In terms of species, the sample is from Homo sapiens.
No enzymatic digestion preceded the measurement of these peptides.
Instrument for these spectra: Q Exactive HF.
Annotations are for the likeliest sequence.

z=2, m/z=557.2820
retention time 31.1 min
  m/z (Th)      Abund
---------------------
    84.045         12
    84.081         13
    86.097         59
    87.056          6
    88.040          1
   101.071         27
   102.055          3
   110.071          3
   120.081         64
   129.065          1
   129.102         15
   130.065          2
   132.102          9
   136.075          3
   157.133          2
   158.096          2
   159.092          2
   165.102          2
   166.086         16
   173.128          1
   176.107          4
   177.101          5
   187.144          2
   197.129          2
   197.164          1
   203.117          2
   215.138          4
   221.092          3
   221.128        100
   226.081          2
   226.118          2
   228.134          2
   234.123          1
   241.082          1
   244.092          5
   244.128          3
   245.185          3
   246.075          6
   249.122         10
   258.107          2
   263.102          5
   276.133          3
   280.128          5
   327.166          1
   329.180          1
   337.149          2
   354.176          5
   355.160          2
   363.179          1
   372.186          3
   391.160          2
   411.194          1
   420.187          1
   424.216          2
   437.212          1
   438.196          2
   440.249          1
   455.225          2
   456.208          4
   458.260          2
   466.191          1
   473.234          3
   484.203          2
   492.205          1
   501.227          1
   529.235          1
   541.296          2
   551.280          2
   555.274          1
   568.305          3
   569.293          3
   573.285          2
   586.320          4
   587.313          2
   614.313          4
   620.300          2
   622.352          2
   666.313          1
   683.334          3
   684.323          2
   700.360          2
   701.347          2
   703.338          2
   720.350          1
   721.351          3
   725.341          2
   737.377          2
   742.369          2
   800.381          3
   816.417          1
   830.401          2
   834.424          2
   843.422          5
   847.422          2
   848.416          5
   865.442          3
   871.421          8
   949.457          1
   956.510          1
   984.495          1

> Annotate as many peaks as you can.
221.13: a2; 120.08: immonium F; 86.10: immonium L/I; 101.07: immonium Q; 166.09: y1; 84.08: immonium K-NH3; 84.05: immonium Q-NH3; 249.12: b2; 87.06: immonium N; 263.10: y2-NH3; 848.42: y7-NH3; 280.13: y2; 244.09: QD internal; 215.14: TL internal; 244.13: DK internal; 372.19: QDK internal; 721.35: b6; 473.23: QDKT internal; 865.44: y7; 276.13: FQ internal; 847.42: y7-H2O; 622.35: y5; 703.34: b6-H2O; 458.26: DKTL internal; 197.13: TL-H2O internal; 737.38: y6; 620.30: b5; 424.22: y7-H2O(2+); 228.13: LN internal; 834.42: b7; 187.14: TL-CO internal; 391.16: FQD internal; 492.21: b4; 329.18: TLN internal; 88.04: immonium D; 816.42: b7-H2O; 720.35: y6-NH3

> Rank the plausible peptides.
#1 TFQDKTLNF (99%)

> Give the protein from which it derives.
Metastasis-associated in colon cancer protein 1 (MACC1, Q6ZN28), residues 542 to 550.